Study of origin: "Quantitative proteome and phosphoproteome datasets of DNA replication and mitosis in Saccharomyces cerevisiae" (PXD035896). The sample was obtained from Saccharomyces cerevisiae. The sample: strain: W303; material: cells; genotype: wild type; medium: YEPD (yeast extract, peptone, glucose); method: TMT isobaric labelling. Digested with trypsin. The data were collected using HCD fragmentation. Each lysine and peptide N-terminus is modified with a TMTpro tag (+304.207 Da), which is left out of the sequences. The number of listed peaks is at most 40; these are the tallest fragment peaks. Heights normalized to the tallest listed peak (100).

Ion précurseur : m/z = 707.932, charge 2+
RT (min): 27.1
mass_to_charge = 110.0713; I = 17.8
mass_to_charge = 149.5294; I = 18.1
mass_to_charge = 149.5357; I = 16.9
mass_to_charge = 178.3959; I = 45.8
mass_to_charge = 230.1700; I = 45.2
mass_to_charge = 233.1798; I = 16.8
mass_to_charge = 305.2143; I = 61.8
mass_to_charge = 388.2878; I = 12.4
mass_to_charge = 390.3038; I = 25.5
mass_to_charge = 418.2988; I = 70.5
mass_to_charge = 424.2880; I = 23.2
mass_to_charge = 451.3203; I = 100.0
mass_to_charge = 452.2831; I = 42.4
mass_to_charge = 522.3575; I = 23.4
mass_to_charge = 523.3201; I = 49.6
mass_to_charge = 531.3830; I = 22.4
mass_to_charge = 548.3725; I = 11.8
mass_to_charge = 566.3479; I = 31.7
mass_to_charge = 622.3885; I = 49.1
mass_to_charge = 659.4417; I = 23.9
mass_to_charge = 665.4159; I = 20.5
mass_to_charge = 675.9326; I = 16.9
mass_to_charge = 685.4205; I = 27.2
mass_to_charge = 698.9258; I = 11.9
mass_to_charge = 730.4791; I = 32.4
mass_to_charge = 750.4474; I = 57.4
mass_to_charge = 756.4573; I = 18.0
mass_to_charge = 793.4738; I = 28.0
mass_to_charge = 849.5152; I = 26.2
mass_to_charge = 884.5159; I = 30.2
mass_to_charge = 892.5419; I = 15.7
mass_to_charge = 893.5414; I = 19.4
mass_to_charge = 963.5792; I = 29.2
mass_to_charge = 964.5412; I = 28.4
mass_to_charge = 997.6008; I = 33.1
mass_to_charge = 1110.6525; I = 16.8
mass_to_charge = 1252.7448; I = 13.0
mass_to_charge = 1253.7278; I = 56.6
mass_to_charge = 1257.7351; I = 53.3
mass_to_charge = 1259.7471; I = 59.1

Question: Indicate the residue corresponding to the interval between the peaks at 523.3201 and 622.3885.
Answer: That is a gap of 99.0684, so it matches valine (V) (residue mass 99.0684).

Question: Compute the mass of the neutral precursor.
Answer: The m/z less the proton mass (1.00728), all multiplied by 2, is 1413.849 Da.

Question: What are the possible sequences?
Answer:
#1 FAVQVDK: near certain

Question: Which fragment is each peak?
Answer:
m/z 451.32: y1
m/z 305.21: intact tag
m/z 750.45: b4
m/z 523.32: b2
m/z 622.39: b3
m/z 452.28: b1
m/z 566.35: y2
m/z 963.58: y6
m/z 964.54: b6
m/z 793.47: y4
m/z 849.52: b5
m/z 424.29: a1
m/z 665.42: y3
m/z 892.54: y5
m/z 698.93: precursor-H2O++